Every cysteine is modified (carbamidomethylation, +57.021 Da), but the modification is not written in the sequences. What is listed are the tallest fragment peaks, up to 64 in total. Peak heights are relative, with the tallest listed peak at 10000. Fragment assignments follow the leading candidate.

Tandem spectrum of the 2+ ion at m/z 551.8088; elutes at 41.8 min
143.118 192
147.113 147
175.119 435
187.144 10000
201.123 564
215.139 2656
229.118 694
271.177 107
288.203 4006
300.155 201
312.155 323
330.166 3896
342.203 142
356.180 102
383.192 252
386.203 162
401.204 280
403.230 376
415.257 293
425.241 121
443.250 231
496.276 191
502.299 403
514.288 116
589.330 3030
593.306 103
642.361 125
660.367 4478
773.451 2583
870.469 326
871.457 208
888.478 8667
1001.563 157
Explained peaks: 175.119: y1 +R | 288.203: y2 +L | 403.230: y3 +D | 502.299: y4 +V | 589.330: y5 +S | 660.367: y6 +A | 773.451: y7 +L | 888.478: y8 +D | 1001.563: y9 +L | 215.139: b2 +TL | 330.166: b3 +D | 443.250: b4 +L | 514.288: b5 +A | 271.177: y2-NH3 | 386.203: y3-NH3 | 642.361: y6-H2O | 870.469: y8-H2O | 871.457: y8-NH3 | 312.155: b3-H2O | 425.241: b4-H2O | 496.276: b5-H2O | 187.144: a2 | 415.257: a4 | 201.123: LD-CO internal | 229.118: LD internal | 300.155: DLA internal | 342.203: LDL internal
Peptide call: TLDLASVDLR (99%)
PTMs: none
Chemical formula: C47H83N13O17
Mass error: +0.1 ppm
Matched intensity: 98%
Backbone bonds with an ion: 9 of 9
Stretches of unproven order: none

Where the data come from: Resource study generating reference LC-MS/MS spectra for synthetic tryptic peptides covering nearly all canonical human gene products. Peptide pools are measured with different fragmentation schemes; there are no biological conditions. Sample conditions: run type: standard. Spectra were acquired by HCD fragmentation. Material: synthetic peptides.